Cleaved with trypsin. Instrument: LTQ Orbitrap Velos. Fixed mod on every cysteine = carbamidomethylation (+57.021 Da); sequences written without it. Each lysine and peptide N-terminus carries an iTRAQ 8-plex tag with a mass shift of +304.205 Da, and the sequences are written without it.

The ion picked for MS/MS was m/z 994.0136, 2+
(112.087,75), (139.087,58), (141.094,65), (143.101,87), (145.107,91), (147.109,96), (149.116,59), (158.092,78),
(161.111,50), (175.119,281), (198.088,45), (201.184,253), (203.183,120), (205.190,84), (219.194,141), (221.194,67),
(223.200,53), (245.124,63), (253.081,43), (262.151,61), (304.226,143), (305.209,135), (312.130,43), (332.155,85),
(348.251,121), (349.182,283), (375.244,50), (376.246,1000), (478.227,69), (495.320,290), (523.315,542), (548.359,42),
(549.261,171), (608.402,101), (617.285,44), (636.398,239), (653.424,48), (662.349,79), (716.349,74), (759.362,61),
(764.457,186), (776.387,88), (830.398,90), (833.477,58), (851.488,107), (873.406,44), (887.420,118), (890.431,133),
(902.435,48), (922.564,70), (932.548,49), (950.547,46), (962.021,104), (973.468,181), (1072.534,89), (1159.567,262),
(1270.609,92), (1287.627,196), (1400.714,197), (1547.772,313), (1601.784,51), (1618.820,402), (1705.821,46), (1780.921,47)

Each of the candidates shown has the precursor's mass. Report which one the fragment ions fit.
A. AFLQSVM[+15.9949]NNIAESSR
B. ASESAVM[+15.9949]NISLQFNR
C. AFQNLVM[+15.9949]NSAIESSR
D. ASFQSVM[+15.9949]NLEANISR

The answer is AFLQSVM[+15.9949]NNIAESSR, option A. A count of matched b and y ions gives 14 for A, 2 for B, 7 for C and 3 for D.

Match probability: 0.99
Ion assignments:
112.087	imm R-NH3
158.092	y1-NH3
175.119	y1
245.124	y2-NH3
262.151	y2
305.209	cleaved tag
332.155	y3-NH3
348.251	a1
349.182	y3
376.246	b1
478.227	y4
495.320	a2
523.315	b2
549.261	y5
608.402	a3
636.398	b3
662.349	y6
759.362	y7-NH3
764.457	b4
776.387	y7
833.477	b5-H2O
851.488	b5
873.406	y8-NH3
890.431	y8
922.564	a6
932.548	b6-H2O
950.547	b6
973.468	y9-CH4SO
1072.534	y10-CH4SO
1159.567	y11-CH4SO
1287.627	y12-CH4SO
1400.714	y13-CH4SO
1547.772	y14-CH4SO